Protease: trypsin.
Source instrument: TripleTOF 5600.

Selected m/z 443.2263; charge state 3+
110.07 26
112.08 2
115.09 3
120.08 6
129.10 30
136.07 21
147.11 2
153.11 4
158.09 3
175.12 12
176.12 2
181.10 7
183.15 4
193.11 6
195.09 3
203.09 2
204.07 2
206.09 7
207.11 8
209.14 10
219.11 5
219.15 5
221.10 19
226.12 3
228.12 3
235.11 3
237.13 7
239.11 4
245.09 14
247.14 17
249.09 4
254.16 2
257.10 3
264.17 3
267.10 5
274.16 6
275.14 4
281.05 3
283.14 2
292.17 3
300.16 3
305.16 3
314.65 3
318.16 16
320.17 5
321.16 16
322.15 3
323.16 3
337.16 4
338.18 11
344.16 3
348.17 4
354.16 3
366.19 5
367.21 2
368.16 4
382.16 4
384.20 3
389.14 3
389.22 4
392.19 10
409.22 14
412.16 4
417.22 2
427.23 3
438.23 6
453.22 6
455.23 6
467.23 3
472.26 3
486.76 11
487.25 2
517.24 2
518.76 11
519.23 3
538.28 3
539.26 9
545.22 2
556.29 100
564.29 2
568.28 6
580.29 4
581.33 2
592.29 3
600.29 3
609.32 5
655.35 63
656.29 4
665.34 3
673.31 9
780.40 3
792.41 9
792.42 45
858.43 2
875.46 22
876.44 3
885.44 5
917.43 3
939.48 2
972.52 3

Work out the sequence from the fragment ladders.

Neutral precursor mass: 1326.657 Da, from m/z 443.2263 at charge 3+.

y series, C-terminal residue first, counted from water plus a proton (19.018):
y1 175.12: +156.10 = R
y2 338.18: +163.06 = Y
y3 409.22: +71.04 = A
y4 556.29: +147.07 = F
y5 655.35: +99.06 = V
y6 792.42: +137.07 = H
Subtracting the last y ion from MH+: 535.24 = an open gap

Beginning at a proton (1.007), read the b ions from the N-terminus:
b2 292.17: +291.16 = a gap, perhaps K + Y
b3 389.22: +97.05 = P
b5 673.31: +284.09 = a gap, perhaps H + M(+15.99)

From b 389.22, y 792.42 and the neutral mass: 147.03 = M(+15.99)

That gives [291.16 Da]PM(+15.99)HVFAYR; these steps do not settle the rest.

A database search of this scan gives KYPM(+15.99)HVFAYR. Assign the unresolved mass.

KY accounts for the 291.16 gap (calc. 291.158).
Its calculated mass is 1326.654 Da, and the precursor gives 1326.657.

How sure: 99%
Assignments: 175.12 -> y1 +R | 338.18 -> y2 +Y | 409.22 -> y3 +A | 556.29 -> y4 +F | 655.35 -> y5 +V | 792.42 -> y6 +H | 518.76 -> y8++ +PM(+15.99) | 600.29 -> y9++ +Y | 292.17 -> b2 +KY | 389.22 -> b3 +P | 673.31 -> b5 +M(+15.99)H | 337.16 -> b5++ | 158.09 -> y1-NH3 | 320.17 -> y2-H2O | 321.16 -> y2-NH3 | 392.19 -> y3-NH3 | 538.28 -> y4-H2O | 539.26 -> y4-NH3 | 875.46 -> y7-CH4SO | 486.76 -> y8-CH4SO++ | 274.16 -> b2-H2O | 275.14 -> b2-NH3 | 519.23 -> b4-NH3 | 656.29 -> b5-NH3 | 568.28 -> b9-H2O++ | 264.17 -> a2 | 207.11 -> int(AY-CO) | 209.14 -> int(HV-CO) | 219.11 -> int(FA) | 219.15 -> int(VF-CO) | 235.11 -> int(AY) | 237.13 -> int(HV) | 245.09 -> int(PM(+15.99)) | 247.14 -> int(VF) | 545.22 -> int(YPM(+15.99)H) | 110.07 -> imm. H | 120.08 -> imm. F | 136.07 -> imm. Y